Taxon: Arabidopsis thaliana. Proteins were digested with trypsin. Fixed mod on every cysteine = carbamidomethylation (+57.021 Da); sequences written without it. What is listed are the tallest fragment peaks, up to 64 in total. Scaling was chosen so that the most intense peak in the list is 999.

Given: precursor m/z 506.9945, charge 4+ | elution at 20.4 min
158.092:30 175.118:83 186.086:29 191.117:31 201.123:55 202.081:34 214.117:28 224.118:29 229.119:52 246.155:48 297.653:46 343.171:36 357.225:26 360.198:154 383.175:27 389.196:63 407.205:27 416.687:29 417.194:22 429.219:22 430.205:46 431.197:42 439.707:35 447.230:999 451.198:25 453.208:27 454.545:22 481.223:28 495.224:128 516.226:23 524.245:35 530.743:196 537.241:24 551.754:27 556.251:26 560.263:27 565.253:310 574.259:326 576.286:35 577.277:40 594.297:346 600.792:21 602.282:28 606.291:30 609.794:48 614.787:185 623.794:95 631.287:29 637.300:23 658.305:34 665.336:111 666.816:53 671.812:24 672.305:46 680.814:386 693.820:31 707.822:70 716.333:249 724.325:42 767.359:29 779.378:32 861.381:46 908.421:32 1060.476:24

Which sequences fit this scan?
VESHAAEHQASVNAFSNAR
Confidence: 0.99

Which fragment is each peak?
175.118 (y1+), 246.155 (y2+), 360.198 (y3+), 447.230 (y4+), 224.118 (y4++), 594.297 (y5+), 297.653 (y5++), 665.336 (y6+), 779.378 (y7+), 229.119 (b2+), 453.208 (b4+), 524.245 (b5+), 724.325 (b7+), 861.381 (b8+), 431.197 (b8++), 495.224 (b9++), 1060.476 (b10+), 530.743 (b10++), 574.259 (b11++), 383.175 (b11+++), 623.794 (b12++), 680.814 (b13++), 716.333 (b14++), 158.092 (y1-NH3+), 343.171 (y3-NH3+), 429.219 (y4-H2O+), 430.205 (y4-NH3+), 576.286 (y5-H2O+), 577.277 (b6-H2O+), 565.253 (b11-H2O++), 614.787 (b12-H2O++), 671.812 (b13-H2O++), 672.305 (b13-NH3++), 707.822 (b14-NH3++), 201.123 (a2+), 186.086 (internal NA), 202.081 (internal SN), 214.117 (internal VN)

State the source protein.
(thale cress) hypothetical protein (AXX17_At5g56720, A0A178UDG0), residues 215 to 233.

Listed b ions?
b2, b4, b5, b7, b8, b9, b10, b11, b12, b13 and b14.